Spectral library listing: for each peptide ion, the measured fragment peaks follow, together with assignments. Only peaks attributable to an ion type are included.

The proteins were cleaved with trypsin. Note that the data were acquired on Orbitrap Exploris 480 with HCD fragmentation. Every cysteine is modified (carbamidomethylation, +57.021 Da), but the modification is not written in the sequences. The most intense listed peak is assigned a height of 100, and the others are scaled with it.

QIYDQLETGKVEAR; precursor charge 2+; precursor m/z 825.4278
136.076: 8 = immonium Y
175.119: 27 = y1
214.155: 25 = a2
242.149: 15 = b2
246.155: 10 = y2
659.385: 8 = y6
704.859: 16 = y12++
760.431: 15 = y7
816.915: 100 = parent-NH3++
1002.558: 17 = y9
1130.606: 11 = y10
1245.642: 17 = y11
1408.704: 23 = y12
Estimated probability: 99%

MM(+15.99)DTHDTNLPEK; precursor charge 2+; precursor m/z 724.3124
104.052: 8 = immonium M
110.071: 11 = immonium H
129.102: 48 = y1-H2O
130.086: 10 = y1-NH3
147.113: 24 = y1
258.144: 5 = y2-H2O
279.080: 6 = b2
355.195: 5 = y3-H2O
373.209: 76 = y3
394.104: 6 = b3
477.231: 6 = y8++
481.667: 5 = b8++
486.281: 5 = y4
527.758: 11 = y9++
576.279: 6 = y10-H2O++
585.264: 9 = y10++
626.791: 10 = y11-CH4SO++
658.792: 13 = y11++
692.314: 100 = parent-CH4SO++
701.378: 11 = y6
747.236: 7 = b6
816.404: 17 = y7
953.466: 19 = y8
962.335: 14 = b8
1011.418: 19 = b9-CH4SO
1047.412: 6 = a9
1054.524: 11 = y9
1057.393: 6 = b9-H2O
1075.417: 36 = b9
1169.550: 20 = y10
1301.507: 6 = b11
Estimated probability: 90%
Alternatives: M(+15.99)MDTHDTNLPEK - 10%

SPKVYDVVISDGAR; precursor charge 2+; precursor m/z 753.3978
136.076: 10 = immonium Y
157.097: 17 = a2
175.119: 9 = y1
185.092: 14 = b2
226.155: 12 = PK internal
295.177: 7 = b3-H2O
303.177: 25 = y3
313.187: 30 = b3
384.260: 6 = a4
394.245: 8 = b4-H2O
412.255: 47 = b4
505.236: 9 = y5
575.319: 11 = b5
618.320: 13 = y6
661.359: 32 = y12++
690.341: 10 = b6
709.884: 12 = y13++
717.388: 21 = y7
744.388: 12 = parent-H2O++
744.881: 10 = parent-NH3++
789.412: 10 = b7
816.457: 22 = y8
931.483: 35 = y9
1094.547: 100 = y10
1193.616: 42 = y11
1321.716: 12 = y12
Estimated probability: 99%

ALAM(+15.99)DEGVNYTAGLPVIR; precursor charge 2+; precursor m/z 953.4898
157.133: 9 = a2
175.119: 25 = y1
185.128: 19 = b2
219.080: 12 = AM(+15.99) internal
256.165: 23 = b3
263.070: 7 = M(+15.99)D internal
288.204: 9 = y2
334.106: 16 = AM(+15.99)D internal
392.112: 6 = M(+15.99)DE internal
403.199: 12 = b4
463.147: 5 = AM(+15.99)DE internal
484.324: 100 = y4
500.217: 6 = b5-H2O
518.227: 9 = b5
583.274: 7 = b6-CH4SO
629.264: 5 = b6-H2O
647.264: 9 = b6
654.429: 42 = y6
704.292: 8 = b7
725.468: 35 = y7
739.361: 7 = b8-CH4SO
775.360: 8 = a8
803.360: 11 = b8
826.517: 50 = y8
852.916: 10 = y16-NH3++
921.491: 8 = parent-CH4SO++
944.482: 14 = parent-H2O++
989.576: 39 = y9
1080.464: 6 = b10
1086.597: 5 = y10-NH3
1103.620: 90 = y10
1202.683: 17 = y11
1259.712: 64 = y12
1371.733: 6 = y13-NH3
1388.753: 25 = y13
1486.738: 4 = y14-NH3
1503.775: 37 = y14
1650.821: 5 = y15
Estimated probability: 99%